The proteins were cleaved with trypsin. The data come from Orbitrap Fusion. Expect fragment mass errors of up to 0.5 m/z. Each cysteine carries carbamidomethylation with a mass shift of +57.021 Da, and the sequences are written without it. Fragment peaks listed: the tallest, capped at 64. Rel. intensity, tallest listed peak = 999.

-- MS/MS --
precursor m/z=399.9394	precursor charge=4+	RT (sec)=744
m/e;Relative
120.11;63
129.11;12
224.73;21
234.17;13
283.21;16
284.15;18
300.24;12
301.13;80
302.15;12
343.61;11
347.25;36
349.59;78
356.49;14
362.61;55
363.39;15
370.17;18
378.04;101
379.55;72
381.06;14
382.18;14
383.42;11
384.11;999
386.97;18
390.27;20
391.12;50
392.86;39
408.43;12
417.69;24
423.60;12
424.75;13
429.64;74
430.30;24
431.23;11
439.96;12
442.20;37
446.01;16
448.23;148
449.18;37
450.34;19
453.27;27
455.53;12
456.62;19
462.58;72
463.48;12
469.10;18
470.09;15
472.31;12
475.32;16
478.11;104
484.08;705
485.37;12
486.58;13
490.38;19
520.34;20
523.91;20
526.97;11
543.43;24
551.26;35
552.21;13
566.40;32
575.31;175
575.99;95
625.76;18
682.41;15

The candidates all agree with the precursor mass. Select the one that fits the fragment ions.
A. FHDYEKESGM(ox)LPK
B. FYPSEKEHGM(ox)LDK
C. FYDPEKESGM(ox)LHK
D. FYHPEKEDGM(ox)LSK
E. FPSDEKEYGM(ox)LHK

Candidate D.

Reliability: 0.99
Labelled peaks: b3++ at 224.73 | y3 at 347.25 | y10-H2O+++ at 378.04 | y10+++ at 384.11 | b3-H2O at 430.30 | b3 at 448.23 | b3 13C at 449.18 | y12-H2O+++ at 478.11 | y12+++ at 484.08 | b8++ at 523.91 | y5 at 551.26 | y5 13C at 552.21 | y10++ at 575.31